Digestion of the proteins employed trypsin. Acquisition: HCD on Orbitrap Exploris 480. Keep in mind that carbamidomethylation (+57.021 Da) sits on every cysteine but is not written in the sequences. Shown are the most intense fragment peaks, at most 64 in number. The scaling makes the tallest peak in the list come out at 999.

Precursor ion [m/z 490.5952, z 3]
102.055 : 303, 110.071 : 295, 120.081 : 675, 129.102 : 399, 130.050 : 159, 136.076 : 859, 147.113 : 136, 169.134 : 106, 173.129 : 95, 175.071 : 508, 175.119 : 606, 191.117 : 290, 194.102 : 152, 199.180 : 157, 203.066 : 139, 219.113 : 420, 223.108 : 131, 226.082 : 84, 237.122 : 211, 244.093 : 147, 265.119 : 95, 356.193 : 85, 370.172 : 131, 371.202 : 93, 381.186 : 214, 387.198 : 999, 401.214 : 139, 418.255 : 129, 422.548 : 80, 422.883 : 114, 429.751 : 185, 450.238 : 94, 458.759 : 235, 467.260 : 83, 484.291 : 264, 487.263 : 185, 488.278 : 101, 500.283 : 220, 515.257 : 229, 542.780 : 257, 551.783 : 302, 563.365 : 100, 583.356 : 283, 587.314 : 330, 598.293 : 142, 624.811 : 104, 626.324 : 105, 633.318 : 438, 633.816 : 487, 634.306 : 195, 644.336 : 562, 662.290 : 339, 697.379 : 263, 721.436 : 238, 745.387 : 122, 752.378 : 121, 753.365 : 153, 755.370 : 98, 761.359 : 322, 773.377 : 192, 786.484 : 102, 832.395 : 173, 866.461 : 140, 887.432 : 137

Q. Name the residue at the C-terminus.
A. Arginine, written R.

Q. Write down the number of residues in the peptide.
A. 13 amino acid residues.

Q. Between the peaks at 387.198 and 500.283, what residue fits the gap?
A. The match is leucine or isoleucine (L/I): gap 113.085, residue mass 113.084.

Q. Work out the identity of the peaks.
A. {"102.06": "imm(E)", "175.12": "y1", "194.10": "y3^2", "356.19": "internal NQL", "370.17": "y3-NH3", "371.20": "b3", "387.20": "y3", "467.26": "b4-NH3", "484.29": "b4", "500.28": "y4", "583.36": "b5", "587.31": "y5", "626.32": "y6-H2O", "644.34": "y6", "755.37": "y7-H2O", "773.38": "y7"}

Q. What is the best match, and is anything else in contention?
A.
  KNQLVNEGSLPDR, near certain

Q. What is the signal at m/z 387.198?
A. At m/z 387.198: y3, corresponding to the last 3 residues (PDR), charge 1+.